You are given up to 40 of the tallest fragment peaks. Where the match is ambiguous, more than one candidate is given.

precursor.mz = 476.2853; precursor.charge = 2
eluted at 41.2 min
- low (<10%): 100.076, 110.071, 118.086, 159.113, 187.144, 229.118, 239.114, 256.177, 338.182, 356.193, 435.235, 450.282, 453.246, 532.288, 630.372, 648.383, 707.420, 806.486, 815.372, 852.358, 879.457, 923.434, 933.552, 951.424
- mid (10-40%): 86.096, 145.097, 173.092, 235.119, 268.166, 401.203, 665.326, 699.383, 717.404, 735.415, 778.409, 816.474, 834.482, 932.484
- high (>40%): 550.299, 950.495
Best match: RVPPPTSVV
Confidence: confident
Could also be: none
Molecular formula: C43H74N12O12; Theoretical neutral mass: 950.5549 Da; Explained intensity: 24%; Protein: Histone-lysine N-methyltransferase 2B (KMT2B, Q9UMN6); Species: Homo sapiens; Measured neutral mass: 950.556 Da; Residues the ladder does not order: R1-V2, P5-T6
Peaks accounted for: 717.404 (b7-18); 816.474 (b8-18); 735.415 (b7); 834.482 (b8); 100.076 (y1-18); 256.177 (b2); 806.486 (a8); 630.372 (b6-18); 707.420 (a7); 450.282 (b4); 648.383 (b6); 118.086 (y1)
Apparently also in the isolation window: ATLDPPHTV (2+), giving 173.092 (b2); 356.193 (y3); 401.203 (b4); 453.246 (y4); 550.299 (y5); 665.326 (y6); 778.409 (y7); 879.457 (y8)

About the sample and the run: Organism of origin: Homo sapiens. Conditions of this sample: run type: fraction series; strain: SK-N-MC expressing HLA-A*02:01; material: cells; health: Ewing sarcoma; treatment: untreated; extract: HLA class I peptides (bb7.2 immunoprecipitation); fraction: 4. No protease digestion was performed before the peptides were measured. Instrument of acquisition: Orbitrap Fusion.